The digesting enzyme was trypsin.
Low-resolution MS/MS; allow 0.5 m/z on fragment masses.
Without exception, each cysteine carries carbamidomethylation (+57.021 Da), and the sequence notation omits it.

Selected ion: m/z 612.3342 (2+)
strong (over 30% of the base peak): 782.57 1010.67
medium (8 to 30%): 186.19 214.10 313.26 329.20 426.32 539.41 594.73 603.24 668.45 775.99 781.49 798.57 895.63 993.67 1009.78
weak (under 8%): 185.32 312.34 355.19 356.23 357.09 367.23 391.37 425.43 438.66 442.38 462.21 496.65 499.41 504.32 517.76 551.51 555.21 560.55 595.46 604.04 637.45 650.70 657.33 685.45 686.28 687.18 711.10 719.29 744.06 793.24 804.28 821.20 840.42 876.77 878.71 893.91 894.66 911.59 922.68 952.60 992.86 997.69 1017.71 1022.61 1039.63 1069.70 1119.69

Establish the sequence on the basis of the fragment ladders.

Neutral precursor mass: 1222.654 Da, from m/z 612.3342 at charge 2+.

With water plus a proton (19.018) as the starting point, the y ladder from the C-terminus reads:
y2 313.26: +294.24 = a gap that could be F + F, or F + M(+15.99), or M + Y, or M(+15.99) + M(+15.99)
y3 426.32: +113.06 = L/I
y4 539.41: +113.09 = L/I
y5 668.45: +129.04 = E
y6 782.57: +114.12 = N
y7 895.63: +113.06 = L/I
y8 1010.67: +115.04 = D
Gap between the last y ion and the whole peptide (MH+): 212.99 = a gap that could be G + R, or N + V

The b-ion series, read from the N-terminus, with a start of 1.007 (one proton):
b2 214.10: +213.09 = a gap that could be G + R, or N + V
b3 329.20: +115.10 = D
b4 442.38: +113.18 = L/I
b6 685.45: +243.07 = a gap that could be D + K/Q, or E + N, or G + W, or R + S
b7 798.57: +113.12 = L/I
b8 911.59: +113.02 = L/I
b9 1039.63: +128.04 = K/Q
From the final b ion to the whole peptide (MH+ minus water): 166.02 = unidentified residues

Combined: <213.09>DLNELL(K/Q)<166.02>. These steps give only the mass of each gap. Mass does not tell L from I, so L stands for either.

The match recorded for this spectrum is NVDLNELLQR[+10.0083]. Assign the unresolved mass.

213.09 = NV (calculated 213.111)
166.02 = R[+10.0083] (calculated 166.109)
Total: 1222.655 Da calculated, 1222.654 Da from the precursor.

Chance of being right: 0.99
What each peak is: 313.26 y2; 426.32 y3; 539.41 y4; 668.45 y5; 782.57 y6; 895.63 y7; 1010.67 y8; 214.10 b2; 329.20 b3; 442.38 b4; 685.45 b6; 798.57 b7; 911.59 b8; 1039.63 b9; 993.67 y8-NH3; 425.43 b4-NH3; 781.49 b7-NH3; 894.66 b8-NH3; 1022.61 b9-NH3; 186.19 a2; 603.24 precursor-H2O++